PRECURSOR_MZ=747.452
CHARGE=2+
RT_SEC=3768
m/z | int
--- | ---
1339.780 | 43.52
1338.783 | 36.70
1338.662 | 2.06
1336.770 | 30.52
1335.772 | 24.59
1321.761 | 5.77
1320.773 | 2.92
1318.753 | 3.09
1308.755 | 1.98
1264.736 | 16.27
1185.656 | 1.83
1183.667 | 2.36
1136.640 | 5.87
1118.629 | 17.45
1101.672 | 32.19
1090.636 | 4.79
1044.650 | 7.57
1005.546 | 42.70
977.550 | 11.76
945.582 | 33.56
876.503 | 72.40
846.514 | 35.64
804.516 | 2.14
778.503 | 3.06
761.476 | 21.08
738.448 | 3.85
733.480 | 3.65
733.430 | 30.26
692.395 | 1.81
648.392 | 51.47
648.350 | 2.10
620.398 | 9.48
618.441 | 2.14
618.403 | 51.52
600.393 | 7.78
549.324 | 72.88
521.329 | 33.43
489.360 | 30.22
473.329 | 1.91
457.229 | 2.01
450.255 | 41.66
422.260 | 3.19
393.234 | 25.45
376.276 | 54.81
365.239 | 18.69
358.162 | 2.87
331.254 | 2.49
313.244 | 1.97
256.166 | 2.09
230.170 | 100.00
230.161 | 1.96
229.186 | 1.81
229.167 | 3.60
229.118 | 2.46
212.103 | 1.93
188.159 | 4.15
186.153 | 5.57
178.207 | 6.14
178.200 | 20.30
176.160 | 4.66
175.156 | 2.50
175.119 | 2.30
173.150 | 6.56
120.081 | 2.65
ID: (+229.16)-YGVVLDEIK(+229.16) [99%]
Modifications: a TMT 6/10/11-plex tag on the N-terminus and a TMT 6/10/11-plex tag on K9 | Elemental formula: C64[13C]8H118N12[15N]2O19 | Share of listed intensity explained: 76% | Taxon: Mus musculus | Neutral mass: 1492.889 Da | Stretches of unproven order: none
Identified fragments: internal LD at 229.12, cleaved tag at 230.17, internal GVV at 256.17, internal LDE at 358.16, a1 at 365.24, y1 at 376.28, b1 at 393.23, a2 at 422.26, b2 at 450.26, internal VLDE at 457.23, y2 at 489.36, a3 at 521.33, b3 at 549.32, y3-H2O at 600.39, y3 at 618.40, a4 at 620.40, b4 at 648.39, y4 at 733.43, a5 at 733.48, precursor-H2O^2 at 738.45, b5 at 761.48, y5 at 846.51, b6 at 876.50, y6 at 945.58, a7 at 977.55, b7 at 1005.55, y7 at 1044.65, a8 at 1090.64, y8 at 1101.67, b8 at 1118.63

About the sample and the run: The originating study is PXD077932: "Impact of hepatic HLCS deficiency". Species: Mus musculus. Sample details: run type: fraction series; material: liver; genotype: Hlcs floxed; time: 24 h fasted; tmt mix: eGFP-injected control and iCre-injected Hlcs liver knockout; fraction: 5. The protease here was trypsin. Acquisition details: instrument Orbitrap Fusion Lumos, fragmentation HCD.